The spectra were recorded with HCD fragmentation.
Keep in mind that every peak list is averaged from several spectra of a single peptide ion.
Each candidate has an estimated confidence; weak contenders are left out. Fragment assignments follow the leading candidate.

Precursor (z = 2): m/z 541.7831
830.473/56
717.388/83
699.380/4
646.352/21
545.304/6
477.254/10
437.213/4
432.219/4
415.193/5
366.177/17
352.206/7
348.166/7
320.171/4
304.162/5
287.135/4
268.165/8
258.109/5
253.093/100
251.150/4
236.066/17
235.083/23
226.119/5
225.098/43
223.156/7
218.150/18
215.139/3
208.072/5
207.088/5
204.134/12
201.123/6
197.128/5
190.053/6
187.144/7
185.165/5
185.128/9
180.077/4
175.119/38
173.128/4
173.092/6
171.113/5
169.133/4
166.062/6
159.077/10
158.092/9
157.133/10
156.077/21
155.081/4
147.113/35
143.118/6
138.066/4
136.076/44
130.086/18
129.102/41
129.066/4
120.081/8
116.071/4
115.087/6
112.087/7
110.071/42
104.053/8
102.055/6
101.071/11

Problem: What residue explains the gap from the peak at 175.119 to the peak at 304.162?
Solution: Delta = 129.043; match: glutamate (E) (residue mass 129.043).

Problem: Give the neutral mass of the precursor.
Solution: It is 1081.552 Da, since (m/z − 1.00728) × 2 gives that value.

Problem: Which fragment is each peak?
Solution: 175.119 y1 | 304.162 y2 | 432.219 y3 | 545.304 y4 | 646.352 y5 | 717.388 y6 | 830.473 y7 | 253.093 b2 | 366.177 b3 | 437.213 b4 | 158.092 y1-17 | 287.135 y2-17 | 415.193 y3-17 | 699.380 y6-18 | 235.083 b2-18 | 236.066 b2-17 | 348.166 b3-18 | 225.098 a2 | 155.081 internal-AT-18 | 157.133 internal-IA-28 | 173.092 internal-AT | 185.128 internal-IA | 187.144 internal-TL-28 | 197.128 internal-TL-18 | 215.139 internal-TL | 223.156 internal-HI-28 | 251.150 internal-HI | 258.109 internal-QE | 101.071 immonium Q | 102.055 immonium E | 110.071 immonium H | 112.087 immonium R-17

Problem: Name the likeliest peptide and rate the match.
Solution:
1. N(deam)HIATLQER (very strong)

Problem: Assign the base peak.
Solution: Ion b2 is the peak at m/z 253.093: the first 2 residues (NH), charge 1+.

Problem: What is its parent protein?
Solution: Xaa-Pro dipeptidase (pepQ, P21165), residues 10 to 18.